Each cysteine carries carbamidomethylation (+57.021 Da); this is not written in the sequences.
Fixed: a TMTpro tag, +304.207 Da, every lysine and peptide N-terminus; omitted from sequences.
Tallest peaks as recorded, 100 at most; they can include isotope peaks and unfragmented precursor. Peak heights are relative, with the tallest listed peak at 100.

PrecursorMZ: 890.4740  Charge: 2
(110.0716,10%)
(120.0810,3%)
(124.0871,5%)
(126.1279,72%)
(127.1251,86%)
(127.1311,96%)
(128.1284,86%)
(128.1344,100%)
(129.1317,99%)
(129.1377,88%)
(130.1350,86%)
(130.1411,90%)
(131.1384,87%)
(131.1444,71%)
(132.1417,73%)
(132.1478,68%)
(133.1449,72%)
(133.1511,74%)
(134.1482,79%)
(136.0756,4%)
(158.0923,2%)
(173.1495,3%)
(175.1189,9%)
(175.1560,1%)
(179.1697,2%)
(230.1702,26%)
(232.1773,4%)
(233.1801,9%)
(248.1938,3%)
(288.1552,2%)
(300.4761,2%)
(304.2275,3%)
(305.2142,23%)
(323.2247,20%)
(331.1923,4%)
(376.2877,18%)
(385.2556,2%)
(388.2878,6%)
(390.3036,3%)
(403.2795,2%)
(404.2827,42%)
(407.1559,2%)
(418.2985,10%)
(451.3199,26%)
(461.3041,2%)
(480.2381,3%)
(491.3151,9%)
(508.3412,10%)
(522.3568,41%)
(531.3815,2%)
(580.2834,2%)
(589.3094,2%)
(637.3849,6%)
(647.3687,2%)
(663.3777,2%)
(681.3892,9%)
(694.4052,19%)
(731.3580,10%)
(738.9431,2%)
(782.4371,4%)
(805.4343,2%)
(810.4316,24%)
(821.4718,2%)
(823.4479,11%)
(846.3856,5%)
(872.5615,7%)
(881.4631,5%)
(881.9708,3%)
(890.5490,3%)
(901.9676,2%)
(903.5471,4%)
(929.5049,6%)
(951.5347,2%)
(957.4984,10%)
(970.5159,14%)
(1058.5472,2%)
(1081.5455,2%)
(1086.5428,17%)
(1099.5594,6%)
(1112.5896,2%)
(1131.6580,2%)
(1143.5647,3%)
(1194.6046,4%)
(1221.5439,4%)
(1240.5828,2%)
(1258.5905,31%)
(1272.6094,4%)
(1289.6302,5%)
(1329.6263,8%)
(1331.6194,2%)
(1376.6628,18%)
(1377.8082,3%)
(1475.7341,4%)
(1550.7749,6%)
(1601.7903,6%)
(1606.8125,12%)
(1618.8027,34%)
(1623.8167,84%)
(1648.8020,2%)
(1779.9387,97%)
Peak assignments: 451.3199 [y1], 522.3568 [y2], 637.3849 [y3], 694.4052 [y4], 823.4479 [y5], 970.5159 [y6], 1099.5594 [y7], 1289.6302 [y8], 1376.6628 [y9], 404.2827 [b1], 491.3151 [b2], 681.3892 [b3], 810.4316 [b4], 957.4984 [b5], 1086.5428 [b6], 1143.5647 [b7], 1258.5905 [b8], 1329.6263 [b9], 805.4343 [y5-H2O], 1081.5455 [y7-H2O], 1272.6094 [y8-NH3], 663.3777 [b3-H2O], 1240.5828 [b8-H2O], 376.2877 [a1], 782.4371 [a4], 929.5049 [a5], 1058.5472 [a6], 881.4631 [prec-H2O++], 1779.9387 [prec], 407.1559 [int. SW(kyn)E], 120.0810 [Imm-F], 305.2142 [intact tag], 126.1279 [reporter ion], 127.1251 [reporter ion], 127.1311 [reporter ion], 128.1284 [reporter ion], 128.1344 [reporter ion], 129.1317 [reporter ion], 129.1377 [reporter ion], 130.1350 [reporter ion], 130.1411 [reporter ion], 131.1384 [reporter ion], 131.1444 [reporter ion], 132.1417 [reporter ion], 132.1478 [reporter ion], 133.1449 [reporter ion], 133.1511 [reporter ion], 134.1482 [reporter ion], 881.9708 [prec-H2O++ isotope]
Suggested sequence: VSW(kyn)EFEGDAK
Posterior probability: 0.90
Chemical formula: C68[13C]14H124N14[15N]4O25
Theoretical neutral mass: 1778.9336 Da
Precursor mass error: -0.1 ppm
Bond coverage: 9 of 9
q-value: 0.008
Species: Python bivittatus
Precursor neutral mass: 1778.933 Da
Order not shown by the fragments: none

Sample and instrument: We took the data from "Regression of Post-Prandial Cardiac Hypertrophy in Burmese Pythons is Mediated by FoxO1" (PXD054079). Taxonomy: Python bivittatus. Sample details: material: heart ventricle tissue; mixed: pooled feeding timepoints (TMT multiplex). Proteins were proteolysed with trypsin. For these measurements the instrument was Q Exactive HF-X. Fragment m/z values are singly charged equivalents where a charge could be assigned, and as recorded otherwise.